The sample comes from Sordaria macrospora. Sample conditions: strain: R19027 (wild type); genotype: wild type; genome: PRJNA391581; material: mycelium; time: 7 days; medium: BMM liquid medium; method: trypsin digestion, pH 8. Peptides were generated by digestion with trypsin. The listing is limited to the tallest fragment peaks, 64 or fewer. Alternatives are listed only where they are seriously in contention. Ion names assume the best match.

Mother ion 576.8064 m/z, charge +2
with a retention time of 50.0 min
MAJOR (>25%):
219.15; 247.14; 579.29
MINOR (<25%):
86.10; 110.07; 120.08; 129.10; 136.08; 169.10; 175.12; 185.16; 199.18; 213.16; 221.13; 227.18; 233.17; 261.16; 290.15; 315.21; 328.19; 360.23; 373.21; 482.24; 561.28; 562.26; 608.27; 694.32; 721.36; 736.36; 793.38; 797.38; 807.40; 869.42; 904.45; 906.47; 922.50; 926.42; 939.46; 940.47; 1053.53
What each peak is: 175.12 y1 +R; 482.24 y4 +GYS; 579.29 y5 +P; 290.15 y5++; 694.32 y6 +D; 793.38 y7 +V; 906.47 y8 +L; 1053.53 y9 +F; 247.14 b2 +VF; 360.23 b3 +L; 561.28 y5-H2O; 562.26 y5-NH3; 219.15 a2; 185.16 internal-LV-CO; 213.16 internal-LV; 233.17 internal-FL-CO; 261.16 internal-FL; 328.19 internal-LVD; 86.10 imm L/I; 120.08 imm F; 136.08 imm Y
First choice: VFLVDPGYSR
Match probability: 0.99
Runners-up: -
PTMs: none
Formula: C54H81N13O15
Monoisotopic mass: 1151.5975 Da
Precursor error: +0.6 ppm
Cleavages seen: 7 of 9
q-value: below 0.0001
Source protein: Uncharacterized protein (SMACR_00980, A0A8S8ZKS6)
Residues: 258-267
Residues whose order the peaks leave open: G7-S9